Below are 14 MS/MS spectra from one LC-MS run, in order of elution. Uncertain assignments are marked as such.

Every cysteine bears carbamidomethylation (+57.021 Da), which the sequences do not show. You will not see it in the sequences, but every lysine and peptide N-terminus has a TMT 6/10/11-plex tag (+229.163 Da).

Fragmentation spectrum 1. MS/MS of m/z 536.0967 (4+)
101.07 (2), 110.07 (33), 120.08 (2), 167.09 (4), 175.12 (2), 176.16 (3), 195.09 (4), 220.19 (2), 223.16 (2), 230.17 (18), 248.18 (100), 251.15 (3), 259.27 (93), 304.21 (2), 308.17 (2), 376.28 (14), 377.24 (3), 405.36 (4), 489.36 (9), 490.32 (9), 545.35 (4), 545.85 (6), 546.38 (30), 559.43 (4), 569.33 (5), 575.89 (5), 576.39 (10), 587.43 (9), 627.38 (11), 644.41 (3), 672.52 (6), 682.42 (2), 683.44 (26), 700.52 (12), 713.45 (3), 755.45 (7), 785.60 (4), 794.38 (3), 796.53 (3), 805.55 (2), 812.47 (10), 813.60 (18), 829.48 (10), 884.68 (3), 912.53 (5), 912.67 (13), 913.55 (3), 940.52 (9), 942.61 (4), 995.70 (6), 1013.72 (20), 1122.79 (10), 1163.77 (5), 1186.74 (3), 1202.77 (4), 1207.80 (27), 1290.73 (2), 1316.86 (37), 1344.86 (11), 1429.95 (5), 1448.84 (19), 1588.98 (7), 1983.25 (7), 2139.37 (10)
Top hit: KILVTHGHLHGIK selected as M+1 (0.99)
Mods: only the fixed ones
Ion assignments: a8 1316.86; immonium H 110.07; y3 546.38; b7 1207.80; y4 683.44; b5 1013.72; intact tag 230.17; b3 813.60; y1 376.28; b4 912.67; b2 700.52; b8 1344.86; b6++ isotope 576.39; y2 489.36; b1 587.43; b5-H2O 995.70; a2 672.52; b6++ 575.89; a1 559.43; a3 785.60; y5 796.53; int. GHL 308.17

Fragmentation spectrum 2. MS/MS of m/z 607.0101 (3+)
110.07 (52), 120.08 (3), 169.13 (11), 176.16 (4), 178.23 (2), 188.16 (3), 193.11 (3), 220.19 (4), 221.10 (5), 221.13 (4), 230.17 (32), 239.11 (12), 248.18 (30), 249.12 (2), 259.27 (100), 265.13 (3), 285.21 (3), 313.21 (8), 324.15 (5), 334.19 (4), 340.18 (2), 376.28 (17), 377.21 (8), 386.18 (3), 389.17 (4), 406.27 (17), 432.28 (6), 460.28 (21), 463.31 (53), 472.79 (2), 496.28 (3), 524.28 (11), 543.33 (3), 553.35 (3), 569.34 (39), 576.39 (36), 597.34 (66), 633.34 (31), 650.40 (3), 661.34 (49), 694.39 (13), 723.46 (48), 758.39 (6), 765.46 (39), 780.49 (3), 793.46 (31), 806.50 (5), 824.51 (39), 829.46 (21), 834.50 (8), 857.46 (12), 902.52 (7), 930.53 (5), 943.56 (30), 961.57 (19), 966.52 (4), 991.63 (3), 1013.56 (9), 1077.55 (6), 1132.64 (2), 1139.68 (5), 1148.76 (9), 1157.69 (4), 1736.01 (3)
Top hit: M(ox)FHPVHTFISK selected as M+1 (0.99)
Mods: oxidation on M1
Ion assignments: b3-CH4SO 597.34; y2 463.31; immonium H 110.07; b3 661.34; y4 723.46; y5 824.51; y3 576.39; intact tag 230.17; a3 633.34; b5-CH4SO 793.46; y6-H2O 943.56; a5 829.46; b2-CH4SO 460.28; y6 961.57; y1 376.28; b4-CH4SO 694.39; int. HT 239.11; b5 857.46; b2 524.28; b1 377.21; b4 758.39; b7-H2O 1077.55; int. HT-H2O 221.10; y8-H2O 1139.68; y5-H2O 806.50; int. TF-CO 221.13; int. HPV 334.19; y8 1157.69; immonium F 120.08; int. HTF 386.18; a2 496.28; int. TF 249.12

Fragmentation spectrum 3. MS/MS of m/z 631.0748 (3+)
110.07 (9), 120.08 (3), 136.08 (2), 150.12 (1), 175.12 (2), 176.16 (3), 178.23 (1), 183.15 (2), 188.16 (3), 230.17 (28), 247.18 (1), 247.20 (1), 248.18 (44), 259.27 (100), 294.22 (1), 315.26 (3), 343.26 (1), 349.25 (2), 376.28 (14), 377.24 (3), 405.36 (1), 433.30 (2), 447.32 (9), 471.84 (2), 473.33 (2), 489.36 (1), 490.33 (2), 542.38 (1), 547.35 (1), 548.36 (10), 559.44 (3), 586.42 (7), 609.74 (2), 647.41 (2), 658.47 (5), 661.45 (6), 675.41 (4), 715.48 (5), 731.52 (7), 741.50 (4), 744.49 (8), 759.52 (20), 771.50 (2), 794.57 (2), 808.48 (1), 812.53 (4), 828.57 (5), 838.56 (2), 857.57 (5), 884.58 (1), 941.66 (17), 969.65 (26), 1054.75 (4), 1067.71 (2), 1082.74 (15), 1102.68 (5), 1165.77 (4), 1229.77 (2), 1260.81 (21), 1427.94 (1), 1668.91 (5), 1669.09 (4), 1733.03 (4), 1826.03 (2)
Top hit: KATPIIM(ox)LTAK selected as M+1 (0.99)
Mods: oxidation on M7
Ion assignments: intact tag 230.17; b5 969.65; b3 759.52; a5 941.66; b6 1082.74; y1 376.28; y3 548.36; y2 447.32; y5-CH4SO 744.49; a3 731.52; y4 661.45; y6-CH4SO 857.57; b2 658.47; b7-CH4SO 1165.77; a6 1054.75; b3-H2O 741.50; a1 559.44; b7 1229.77; y8-CH4SO 1067.71; b4-H2O 838.56; b1++ 294.22; y5 808.48

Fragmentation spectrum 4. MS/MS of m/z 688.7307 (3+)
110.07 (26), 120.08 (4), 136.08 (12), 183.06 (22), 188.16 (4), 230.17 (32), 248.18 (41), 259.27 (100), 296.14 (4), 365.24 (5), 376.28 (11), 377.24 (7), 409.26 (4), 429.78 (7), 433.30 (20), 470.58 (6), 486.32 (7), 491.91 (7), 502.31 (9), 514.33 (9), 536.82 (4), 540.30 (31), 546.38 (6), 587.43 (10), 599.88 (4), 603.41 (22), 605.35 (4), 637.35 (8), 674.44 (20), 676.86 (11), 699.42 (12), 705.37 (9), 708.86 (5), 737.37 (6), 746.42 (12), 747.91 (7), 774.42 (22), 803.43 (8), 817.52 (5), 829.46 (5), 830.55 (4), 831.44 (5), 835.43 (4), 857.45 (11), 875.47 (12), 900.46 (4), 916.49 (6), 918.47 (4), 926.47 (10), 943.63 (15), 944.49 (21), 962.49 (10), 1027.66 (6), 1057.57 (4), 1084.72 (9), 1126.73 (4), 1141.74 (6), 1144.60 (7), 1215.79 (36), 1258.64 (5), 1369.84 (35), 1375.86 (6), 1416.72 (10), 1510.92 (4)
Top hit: FYPHTSISNLAGIGK selected as M+1 (0.99)
Mods: only the fixed ones
Ion assignments: intact tag 230.17; b2 540.30; immonium H 110.07; y4 603.41; b4 774.42; b6-H2O 944.49; y5 674.44; y2 433.30; immonium Y 136.08; a4 746.42; b5 875.47; y1 376.28; b5-H2O 857.45; b6 962.49; b3 637.35; b8-H2O 1144.60; b1 377.24; y3 546.38; b9-H2O 1258.64; b7-H2O 1057.57; immonium F 120.08

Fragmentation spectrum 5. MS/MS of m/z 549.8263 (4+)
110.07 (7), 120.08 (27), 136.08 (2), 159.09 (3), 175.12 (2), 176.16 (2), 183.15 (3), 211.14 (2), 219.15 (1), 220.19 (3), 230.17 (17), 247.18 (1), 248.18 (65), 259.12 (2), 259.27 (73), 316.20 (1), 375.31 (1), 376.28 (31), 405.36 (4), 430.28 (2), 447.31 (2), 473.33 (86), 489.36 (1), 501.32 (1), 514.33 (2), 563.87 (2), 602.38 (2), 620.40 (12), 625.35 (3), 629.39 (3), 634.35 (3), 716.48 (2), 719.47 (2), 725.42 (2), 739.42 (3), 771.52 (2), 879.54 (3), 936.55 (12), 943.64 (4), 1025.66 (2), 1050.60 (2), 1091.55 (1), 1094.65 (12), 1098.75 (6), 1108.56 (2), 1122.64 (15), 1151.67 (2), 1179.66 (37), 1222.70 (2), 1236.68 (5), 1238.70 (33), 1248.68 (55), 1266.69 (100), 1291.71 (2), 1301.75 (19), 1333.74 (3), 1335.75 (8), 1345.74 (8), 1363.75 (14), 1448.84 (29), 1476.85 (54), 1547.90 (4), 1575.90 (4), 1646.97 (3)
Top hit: EKYGWGSPLVFPK selected as M+1 (0.99)
Mods: only the fixed ones
Ion assignments: b7 1266.69; y2 473.33; b7-H2O 1248.68; b9 1476.85; b6 1179.66; a7 1238.70; y1 376.28; a9 1448.84; immonium F 120.08; intact tag 230.17; b5 1122.64; b8 1363.75; y3 620.40; b4 936.55; a5 1094.65; b8-H2O 1345.74; a8 1335.75; b10 1575.90; a10 1547.90; b7-NH3++ 625.35; int. PL-CO 183.15; immonium W 159.09; b3 879.54; int. PL 211.14; y4 719.47; b2 716.48; a6 1151.67; immonium Y 136.08

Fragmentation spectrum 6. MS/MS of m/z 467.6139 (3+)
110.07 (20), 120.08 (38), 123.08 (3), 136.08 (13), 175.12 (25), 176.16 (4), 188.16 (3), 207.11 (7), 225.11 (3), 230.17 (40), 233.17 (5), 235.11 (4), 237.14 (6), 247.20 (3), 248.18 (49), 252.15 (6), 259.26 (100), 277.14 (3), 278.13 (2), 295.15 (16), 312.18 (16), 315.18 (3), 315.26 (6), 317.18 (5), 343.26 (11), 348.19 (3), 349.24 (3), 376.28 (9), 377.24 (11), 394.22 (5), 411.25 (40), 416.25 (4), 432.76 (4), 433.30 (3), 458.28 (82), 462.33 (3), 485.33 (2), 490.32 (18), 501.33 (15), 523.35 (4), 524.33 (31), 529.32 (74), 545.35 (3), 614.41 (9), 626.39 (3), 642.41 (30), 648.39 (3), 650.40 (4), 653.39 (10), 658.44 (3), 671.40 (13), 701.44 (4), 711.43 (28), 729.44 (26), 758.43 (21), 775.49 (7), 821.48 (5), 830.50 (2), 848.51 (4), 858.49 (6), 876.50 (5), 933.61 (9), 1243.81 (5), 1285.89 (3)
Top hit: IDALSFIVHR selected as M+1 (0.99)
Mods: only the fixed ones
Ion assignments: b2 458.28; b3 529.32; y3 411.25; intact tag 230.17; immonium F 120.08; y4 524.33; b4 642.41; b5-H2O 711.43; b5 729.44; y1 175.12; y6 758.43; immonium H 110.07; y2-NH3 295.15; y2 312.18; a3 501.33; y5 671.40; b1 343.26; a4 614.41; int. SF-CO 207.11; b6-H2O 858.49; int. VH 237.14; a1 315.26; y3-NH3 394.22; b6 876.50; a5 701.44; int. SF 235.11; a6 848.51; int. LSF 348.19

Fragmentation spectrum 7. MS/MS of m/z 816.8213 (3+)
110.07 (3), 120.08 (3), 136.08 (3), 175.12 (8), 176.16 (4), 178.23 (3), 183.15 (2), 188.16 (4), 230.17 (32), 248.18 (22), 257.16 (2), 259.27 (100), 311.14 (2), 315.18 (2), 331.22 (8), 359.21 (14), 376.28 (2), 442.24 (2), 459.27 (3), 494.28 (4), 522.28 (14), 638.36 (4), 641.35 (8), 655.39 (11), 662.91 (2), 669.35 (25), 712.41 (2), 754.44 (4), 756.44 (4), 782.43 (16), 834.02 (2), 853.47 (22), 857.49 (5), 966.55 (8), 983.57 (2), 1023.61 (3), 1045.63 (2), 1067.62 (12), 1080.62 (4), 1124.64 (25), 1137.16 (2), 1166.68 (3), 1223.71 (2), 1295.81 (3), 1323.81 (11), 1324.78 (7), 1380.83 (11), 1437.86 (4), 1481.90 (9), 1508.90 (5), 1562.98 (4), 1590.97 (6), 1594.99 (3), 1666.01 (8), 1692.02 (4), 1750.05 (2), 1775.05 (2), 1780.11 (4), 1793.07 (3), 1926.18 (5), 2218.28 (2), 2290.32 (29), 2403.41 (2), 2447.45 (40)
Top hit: EYFIAIKGPLTTPVGGGIR selected as M+1 (0.99)
Mods: only the fixed ones
Ion assignments: prec 2447.45; intact tag 230.17; y12 1124.64; b3 669.35; b5 853.47; b4 782.43; b1 359.21; b2 522.28; y11 1067.62; b8 1380.83; b7 1323.81; y7 655.39; y13 1481.90; a1 331.22; y1 175.12; b6 966.55; a3 641.35; b10 1590.97; y9 857.49; y17 1926.18; y7-NH3 638.36; a2 494.28; y8 756.44; a4 754.44; b11 1692.02; a10 1562.98; y5 459.27; y14 1594.99; immonium Y 136.08; a7 1295.81; immonium F 120.08; b12 1793.07; b15++ 1023.61; b12-H2O 1775.05; int. YF 311.14; y5-NH3 442.24

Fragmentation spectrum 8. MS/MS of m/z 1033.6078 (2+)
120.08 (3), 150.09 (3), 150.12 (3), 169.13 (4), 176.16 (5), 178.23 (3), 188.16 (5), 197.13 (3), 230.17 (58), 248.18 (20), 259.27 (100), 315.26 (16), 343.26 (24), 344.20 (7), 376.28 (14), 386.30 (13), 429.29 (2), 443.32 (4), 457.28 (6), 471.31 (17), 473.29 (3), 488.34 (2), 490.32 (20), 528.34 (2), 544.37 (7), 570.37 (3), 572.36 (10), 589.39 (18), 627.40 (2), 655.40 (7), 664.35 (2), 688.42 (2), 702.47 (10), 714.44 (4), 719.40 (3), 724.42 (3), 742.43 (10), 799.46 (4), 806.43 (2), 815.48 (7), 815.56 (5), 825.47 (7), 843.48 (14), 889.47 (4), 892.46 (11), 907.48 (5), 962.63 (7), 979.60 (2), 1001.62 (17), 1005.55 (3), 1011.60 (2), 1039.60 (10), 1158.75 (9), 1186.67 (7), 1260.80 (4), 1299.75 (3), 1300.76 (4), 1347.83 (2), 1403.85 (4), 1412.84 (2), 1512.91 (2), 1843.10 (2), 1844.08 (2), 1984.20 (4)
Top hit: LQTM(ox)STPVFLIVNK selected as M+1 (0.99)
Mods: oxidation on M4
Ion assignments: intact tag 230.17; b1 343.26; y2 490.32; y3 589.39; b2 471.31; a1 315.26; b6-CH4SO 843.48; y1 376.28; b3 572.36; y4 702.47; b5-CH4SO 742.43; b8-CH4SO 1039.60; y8 1158.75; a3 544.37; int. PVF 344.20; b4-CH4SO 655.40; y6 962.63; b9-CH4SO 1186.67; int. PVFL 457.28; y5 815.56; b6 907.48; b6-H2O 889.47; a2 443.32; b10-CH4SO isotope 1300.76; int. PVFLI 570.37; b4 719.40; immonium F 120.08; b10-CH4SO 1299.75; y2-NH3 473.29; b5 806.43; b11-CH4SO 1412.84

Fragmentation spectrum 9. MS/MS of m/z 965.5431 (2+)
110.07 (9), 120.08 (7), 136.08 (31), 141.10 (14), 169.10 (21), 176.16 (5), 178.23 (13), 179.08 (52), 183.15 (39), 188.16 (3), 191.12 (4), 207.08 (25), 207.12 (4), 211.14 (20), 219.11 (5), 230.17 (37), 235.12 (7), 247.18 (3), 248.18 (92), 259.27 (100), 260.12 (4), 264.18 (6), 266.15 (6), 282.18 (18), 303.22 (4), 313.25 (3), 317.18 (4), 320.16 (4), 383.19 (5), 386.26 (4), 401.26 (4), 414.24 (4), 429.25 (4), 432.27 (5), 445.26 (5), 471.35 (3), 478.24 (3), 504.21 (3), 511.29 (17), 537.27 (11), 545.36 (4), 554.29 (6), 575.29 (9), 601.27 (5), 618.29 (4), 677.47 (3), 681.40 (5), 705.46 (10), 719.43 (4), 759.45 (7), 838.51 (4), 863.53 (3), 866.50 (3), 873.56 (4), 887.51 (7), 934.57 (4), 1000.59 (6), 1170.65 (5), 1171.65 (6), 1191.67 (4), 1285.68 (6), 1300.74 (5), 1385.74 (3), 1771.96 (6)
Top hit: TTLVDQLLHQAGTFR selected as M+1 (0.60)
Ion assignments: intact tag 230.17; immonium H 110.07; immonium F 120.08; b5 759.45; b6 887.51; b7 1000.59; y10 isotope 1171.65; y11 1285.68; b2 432.27; b10-NH3++ 681.40; y10 1170.65; a1 303.22; b3 545.36

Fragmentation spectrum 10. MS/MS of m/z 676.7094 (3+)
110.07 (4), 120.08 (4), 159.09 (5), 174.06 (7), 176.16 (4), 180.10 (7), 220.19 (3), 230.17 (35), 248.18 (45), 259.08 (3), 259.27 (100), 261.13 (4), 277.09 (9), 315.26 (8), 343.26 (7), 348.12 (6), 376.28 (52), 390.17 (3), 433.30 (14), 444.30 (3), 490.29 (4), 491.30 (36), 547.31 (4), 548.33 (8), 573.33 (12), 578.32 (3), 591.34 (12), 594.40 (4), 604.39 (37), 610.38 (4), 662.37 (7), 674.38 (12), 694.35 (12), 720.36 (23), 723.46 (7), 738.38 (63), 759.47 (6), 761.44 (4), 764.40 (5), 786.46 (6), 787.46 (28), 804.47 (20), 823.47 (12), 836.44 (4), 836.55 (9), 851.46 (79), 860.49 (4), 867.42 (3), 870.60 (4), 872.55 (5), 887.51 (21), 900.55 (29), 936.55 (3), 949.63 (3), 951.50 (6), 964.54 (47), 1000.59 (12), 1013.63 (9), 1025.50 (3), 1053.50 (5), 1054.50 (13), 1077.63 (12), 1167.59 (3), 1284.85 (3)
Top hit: IM(diox)TMLLIM(ox)EALDK (0.65) or IMTM(diox)LLIM(ox)EALDK (0.20)
The fragments leave the site open.
Ion assignments (first sequence): b5 851.46; b4 738.38; y1 376.28; b6 964.54; y3 604.39; y2 491.30; intact tag 230.17; b4-H2O 720.36; y6-CH4SO 887.51; y5 804.47; y7-CH4SO 1000.59; a5 823.47; b7 1077.63; int. M(ox)E 277.09; a1 315.26; b1 343.26; y6 951.50; y5-H2O 786.46; int. M(ox)EA 348.12; int. IM(ox) 261.13; int. IM(ox)E 390.17; int. M(ox)E-H2O 259.08; a6 936.55

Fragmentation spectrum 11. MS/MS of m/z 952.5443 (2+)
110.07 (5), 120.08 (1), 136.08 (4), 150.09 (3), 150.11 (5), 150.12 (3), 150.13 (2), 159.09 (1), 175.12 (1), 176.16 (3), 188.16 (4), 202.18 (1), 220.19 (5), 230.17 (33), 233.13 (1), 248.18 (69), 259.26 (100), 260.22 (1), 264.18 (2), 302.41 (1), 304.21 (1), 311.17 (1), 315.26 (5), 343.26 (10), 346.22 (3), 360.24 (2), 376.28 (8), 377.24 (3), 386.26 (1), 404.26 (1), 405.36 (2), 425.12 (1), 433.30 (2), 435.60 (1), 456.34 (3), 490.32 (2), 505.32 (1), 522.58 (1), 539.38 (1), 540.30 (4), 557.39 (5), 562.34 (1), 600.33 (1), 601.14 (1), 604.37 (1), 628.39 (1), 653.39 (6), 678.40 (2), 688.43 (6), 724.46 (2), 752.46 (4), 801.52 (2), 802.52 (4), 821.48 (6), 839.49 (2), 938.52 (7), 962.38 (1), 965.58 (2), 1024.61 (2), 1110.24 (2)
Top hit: LLTMLYPYSTGGK selected as M+2 (0.99)
Mods: only the fixed ones
Ion assignments: intact tag 230.17; b1 343.26; y1 376.28; y7 938.52; b4 688.43; b3 557.39; a1 315.26; b5 isotope 802.52; immonium Y 136.08; b2 456.34; y5 678.40; y3 490.32; y2 433.30; b5 801.52; b3-H2O 539.38

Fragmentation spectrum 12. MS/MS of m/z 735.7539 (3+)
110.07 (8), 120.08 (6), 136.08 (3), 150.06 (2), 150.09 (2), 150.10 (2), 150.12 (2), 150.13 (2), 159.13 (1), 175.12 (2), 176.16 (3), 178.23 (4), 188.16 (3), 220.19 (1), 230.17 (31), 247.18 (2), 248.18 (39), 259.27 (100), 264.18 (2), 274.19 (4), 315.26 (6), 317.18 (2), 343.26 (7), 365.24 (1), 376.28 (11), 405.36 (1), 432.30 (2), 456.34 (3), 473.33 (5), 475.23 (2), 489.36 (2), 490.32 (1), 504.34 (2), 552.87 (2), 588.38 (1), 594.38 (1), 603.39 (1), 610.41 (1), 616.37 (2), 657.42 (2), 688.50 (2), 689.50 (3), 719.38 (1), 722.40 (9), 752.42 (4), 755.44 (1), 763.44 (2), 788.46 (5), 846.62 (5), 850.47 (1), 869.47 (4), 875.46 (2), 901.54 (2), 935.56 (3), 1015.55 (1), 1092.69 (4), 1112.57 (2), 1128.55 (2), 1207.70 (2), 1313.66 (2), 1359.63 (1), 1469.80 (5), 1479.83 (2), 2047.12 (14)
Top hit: LLCFSFDMDKLK selected as M+1 (0.99)
Mods: only the fixed ones
Ion assignments: intact tag 230.17; y1 376.28; b1 343.26; a1 315.26; immonium F 120.08; y3 846.62; y5 1092.69; b2 456.34; b3 616.37; y2 489.36; b7 1112.57; b4 763.44; b5 850.47

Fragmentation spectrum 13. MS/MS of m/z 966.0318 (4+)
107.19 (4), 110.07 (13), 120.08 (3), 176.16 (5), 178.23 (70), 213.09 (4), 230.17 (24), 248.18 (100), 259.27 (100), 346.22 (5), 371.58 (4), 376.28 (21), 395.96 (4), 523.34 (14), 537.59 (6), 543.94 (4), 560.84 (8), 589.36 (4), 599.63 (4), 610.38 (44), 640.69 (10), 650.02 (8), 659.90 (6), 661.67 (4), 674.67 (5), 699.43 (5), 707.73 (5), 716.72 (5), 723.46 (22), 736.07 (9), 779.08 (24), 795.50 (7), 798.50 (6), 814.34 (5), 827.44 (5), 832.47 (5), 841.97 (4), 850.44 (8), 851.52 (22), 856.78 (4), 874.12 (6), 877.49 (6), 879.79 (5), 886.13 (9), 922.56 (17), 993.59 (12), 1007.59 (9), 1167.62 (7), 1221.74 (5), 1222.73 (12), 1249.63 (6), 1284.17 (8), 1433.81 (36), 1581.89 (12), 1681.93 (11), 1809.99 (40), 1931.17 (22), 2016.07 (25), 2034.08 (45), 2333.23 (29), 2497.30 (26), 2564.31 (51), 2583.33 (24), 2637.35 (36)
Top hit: FKESGITPDFTAGHSLGEYSALVAAGALSFK selected as M+2 (0.99)
Mods: only the fixed ones
Ion assignments: b15 2034.08; y3 610.38; b13 1809.99; b9 1433.81; b21-NH3 2637.35; b18 2333.23; b15-H2O 2016.07; b20 2583.33; intact tag 230.17; y6 851.52; y4 723.46; y1 376.28; y7 922.56; y2 523.34; immonium H 110.07; b7 isotope 1222.73; y8 993.59; b11 1681.93; b5 1007.59; b6++ 560.84; b7 1221.74; int. PD 213.09; immonium F 120.08

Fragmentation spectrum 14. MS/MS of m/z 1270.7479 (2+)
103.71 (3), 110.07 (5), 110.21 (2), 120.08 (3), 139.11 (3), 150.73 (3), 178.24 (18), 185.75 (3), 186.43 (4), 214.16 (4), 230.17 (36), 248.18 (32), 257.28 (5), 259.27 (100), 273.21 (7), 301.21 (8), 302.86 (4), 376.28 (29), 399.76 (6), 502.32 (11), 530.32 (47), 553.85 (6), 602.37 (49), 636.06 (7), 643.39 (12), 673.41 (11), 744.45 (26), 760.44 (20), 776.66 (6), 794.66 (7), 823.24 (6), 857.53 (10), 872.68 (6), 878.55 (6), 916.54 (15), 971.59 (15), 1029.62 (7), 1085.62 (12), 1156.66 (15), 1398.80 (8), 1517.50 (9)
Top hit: ATQITLNNALQLIGVSAPEK selected as M+1 (0.95) or ATQITLNNALQ(deam)LIGVSAPEK (0.05)
Either deamidation, or the instrument picked a heavier isotope.
Mods: only the fixed ones
Ion assignments (first sequence): y3 602.37; b3 530.32; intact tag 230.17; y1 376.28; b5 744.45; y5 760.44; b9 1156.66; y7 916.54; b7 971.59; b8 1085.62; b4 643.39; y4 673.41; a3 502.32; b6 857.53; b1 301.21; y8 1029.62; a1 273.21

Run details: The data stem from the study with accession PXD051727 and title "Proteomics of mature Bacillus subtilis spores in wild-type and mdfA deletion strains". Sample from Bacillus subtilis PY79. Sample details: strain: PY79; material: mature spores; extract: high pH reversed-phase peptide fraction; fraction: 8. The peptides result from digestion with trypsin. The mass spectrometer used for acquisition was Orbitrap Fusion.